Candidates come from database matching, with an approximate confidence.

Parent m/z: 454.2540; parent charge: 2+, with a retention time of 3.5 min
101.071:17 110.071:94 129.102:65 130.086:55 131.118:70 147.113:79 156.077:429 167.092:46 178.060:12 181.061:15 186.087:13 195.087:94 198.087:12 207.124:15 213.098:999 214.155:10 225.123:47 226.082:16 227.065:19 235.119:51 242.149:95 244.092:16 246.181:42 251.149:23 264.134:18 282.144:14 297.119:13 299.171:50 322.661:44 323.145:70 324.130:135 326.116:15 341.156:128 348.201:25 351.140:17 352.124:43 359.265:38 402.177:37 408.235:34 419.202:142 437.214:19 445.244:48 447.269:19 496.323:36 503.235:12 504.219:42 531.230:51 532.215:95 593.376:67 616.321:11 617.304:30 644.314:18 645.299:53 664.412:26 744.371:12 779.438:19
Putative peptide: QDAPHLVK
Chance of being right: 0.99
Modified residues: none; Formula: C40H66N12O12; Cleavages seen: 7 of 7; Measured neutral mass: 906.493 Da; Order not shown by the fragments: none
Peaks accounted for: 147.113 -> y1 | 246.181 -> y2 | 359.265 -> y3 | 496.323 -> y4 | 593.376 -> y5 | 664.412 -> y6 | 779.438 -> y7 | 244.092 -> b2 | 129.102 -> y1-H2O | 130.086 -> y1-NH3 | 226.082 -> b2-H2O | 227.065 -> b2-NH3 | 297.119 -> b3-H2O | 531.230 -> b5-H2O | 532.215 -> b5-NH3 | 644.314 -> b6-H2O | 645.299 -> b6-NH3 | 322.661 -> b6-H2O++ | 744.371 -> b7-NH3 | 101.071 -> a1 | 445.244 -> prec-H2O++ | 348.201 -> internal-PHL | 447.269 -> internal-PHLV | 110.071 -> imm(H)

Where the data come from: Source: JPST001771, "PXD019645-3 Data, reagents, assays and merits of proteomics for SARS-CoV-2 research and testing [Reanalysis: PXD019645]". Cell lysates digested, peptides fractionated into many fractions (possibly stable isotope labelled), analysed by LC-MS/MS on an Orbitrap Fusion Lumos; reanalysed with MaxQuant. Conditions of this sample: material: cells. Proteins were proteolysed with trypsin. Instrument: Orbitrap Fusion Lumos.